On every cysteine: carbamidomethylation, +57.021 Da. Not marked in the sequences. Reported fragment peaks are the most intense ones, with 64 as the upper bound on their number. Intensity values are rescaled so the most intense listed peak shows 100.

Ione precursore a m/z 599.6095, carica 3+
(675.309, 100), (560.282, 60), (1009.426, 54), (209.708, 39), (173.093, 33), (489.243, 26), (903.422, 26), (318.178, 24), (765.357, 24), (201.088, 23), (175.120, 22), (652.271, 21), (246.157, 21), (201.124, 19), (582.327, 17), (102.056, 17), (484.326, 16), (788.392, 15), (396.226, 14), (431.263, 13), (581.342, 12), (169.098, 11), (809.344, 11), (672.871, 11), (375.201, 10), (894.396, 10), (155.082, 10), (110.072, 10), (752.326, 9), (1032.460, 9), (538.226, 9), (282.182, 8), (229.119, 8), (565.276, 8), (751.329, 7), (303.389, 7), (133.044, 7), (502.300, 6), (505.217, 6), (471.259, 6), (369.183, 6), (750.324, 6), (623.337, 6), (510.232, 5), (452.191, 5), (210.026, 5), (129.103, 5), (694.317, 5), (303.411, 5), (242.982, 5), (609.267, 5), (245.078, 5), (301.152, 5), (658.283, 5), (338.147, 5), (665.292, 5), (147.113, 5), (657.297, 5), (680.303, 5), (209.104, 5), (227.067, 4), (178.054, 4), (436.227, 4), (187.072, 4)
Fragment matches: y(6) = 675.309, y(5) = 560.282, b(9) = 1009.426, a(2) = 173.093, y(4) = 489.243, y(8) = 903.422, b(7) = 765.357, b(2) = 201.088, y(1) = 175.120, b(6) = 652.271, y(2) = 246.157, int DI-CO = 201.124, immonium E = 102.056, y(7) = 788.392, y(3) = 375.201, b(8) = 894.396, immonium H = 110.072, y(9) = 1032.460, b(5) = 538.226, int DI = 229.119, b(9)++ = 505.217, a(5) = 510.232, int EAHN = 452.191, int ED = 245.078, y(6)-NH3 = 658.283, int EAH = 338.147, y(6)-H2O = 657.297, int AH = 209.104, int ED-H2O = 227.067, int DA = 187.072
Possible sequences: {"AEEAHNIEDIDANEAR": "confident"}
Chemical formula: C72H113N23O31; Matched intensity: 64%; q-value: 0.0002; From protein: ATP synthase F(1) complex subunit delta, mitochondrial (ATPsyndelta, Q9W2X6); Residues: 105-120; Observed mass: 1795.807 Da; Peptide ends: one end was not made by the enzyme

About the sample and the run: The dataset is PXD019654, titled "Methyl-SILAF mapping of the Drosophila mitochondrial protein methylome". Species sampled: Drosophila melanogaster. The digestion used trypsin. The method of fragmentation was HCD.